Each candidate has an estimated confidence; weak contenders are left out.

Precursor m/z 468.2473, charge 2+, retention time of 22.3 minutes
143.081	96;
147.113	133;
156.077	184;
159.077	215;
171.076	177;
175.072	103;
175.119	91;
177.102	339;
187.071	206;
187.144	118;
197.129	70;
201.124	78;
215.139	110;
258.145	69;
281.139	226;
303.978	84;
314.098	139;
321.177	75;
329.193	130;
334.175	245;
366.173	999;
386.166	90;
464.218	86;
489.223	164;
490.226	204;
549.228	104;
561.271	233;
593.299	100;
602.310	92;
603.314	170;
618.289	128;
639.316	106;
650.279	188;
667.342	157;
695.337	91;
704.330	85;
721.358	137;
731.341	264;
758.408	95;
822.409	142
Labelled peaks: 147.11 (y1 +K), 593.30 (y5), 721.36 (y6 +Q), 822.41 (y7 +T), 215.14 (b2 +IT), 201.12 (y2-NH3), 704.33 (y6-NH3), 758.41 (y7-CH4SO), 197.13 (b2-H2O), 187.14 (a2)
Assignment: ITQDLM(+15.99)AK (high, 90%)
Intensity explained: 16%
Bond coverage: 4 of 7
Protein match: Splicing factor, suppressor of white-apricot homolog (SFSWAP, A0A3Q1LYZ4)
Location: 971-978
Species: Bos taurus
Residues the ladder does not order: D4-A7

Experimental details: Sample organism: Bos taurus. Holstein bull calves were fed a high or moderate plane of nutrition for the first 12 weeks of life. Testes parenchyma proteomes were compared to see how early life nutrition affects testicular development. Sample conditions: material: testes parenchyma. The protease used was trypsin. Precursors were fragmented using HCD; instrument: Q Exactive.